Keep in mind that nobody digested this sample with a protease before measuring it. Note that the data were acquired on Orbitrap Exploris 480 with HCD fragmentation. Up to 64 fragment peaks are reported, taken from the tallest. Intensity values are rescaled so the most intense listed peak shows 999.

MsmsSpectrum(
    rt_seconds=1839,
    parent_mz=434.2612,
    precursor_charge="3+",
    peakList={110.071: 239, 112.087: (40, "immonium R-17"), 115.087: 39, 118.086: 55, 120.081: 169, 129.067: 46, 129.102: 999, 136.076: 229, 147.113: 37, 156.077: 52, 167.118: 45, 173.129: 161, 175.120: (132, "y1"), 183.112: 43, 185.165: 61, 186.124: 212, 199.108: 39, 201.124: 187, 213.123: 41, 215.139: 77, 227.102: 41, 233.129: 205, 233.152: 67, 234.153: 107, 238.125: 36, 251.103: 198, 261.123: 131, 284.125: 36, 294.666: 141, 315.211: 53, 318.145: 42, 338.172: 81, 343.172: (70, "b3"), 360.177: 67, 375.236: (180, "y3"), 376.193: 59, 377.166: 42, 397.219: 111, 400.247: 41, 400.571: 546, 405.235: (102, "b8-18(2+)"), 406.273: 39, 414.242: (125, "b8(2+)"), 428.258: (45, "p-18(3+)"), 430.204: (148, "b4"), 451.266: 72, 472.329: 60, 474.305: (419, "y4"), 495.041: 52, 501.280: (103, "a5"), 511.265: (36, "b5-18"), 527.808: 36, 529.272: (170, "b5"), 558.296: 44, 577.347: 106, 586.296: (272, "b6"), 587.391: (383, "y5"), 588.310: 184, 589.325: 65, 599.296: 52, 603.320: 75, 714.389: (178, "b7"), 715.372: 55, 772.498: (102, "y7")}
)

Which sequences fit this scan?
RADSVGKLVTVR - 99%

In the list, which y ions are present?
y1, y3, y4, y5 and y7.

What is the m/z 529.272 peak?
At m/z 529.272 the ion is b5, which denotes the first 5 residues (RADSV), charge 1+.

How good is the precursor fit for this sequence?
The expected m/z is 434.2614, making the error -0.4 ppm.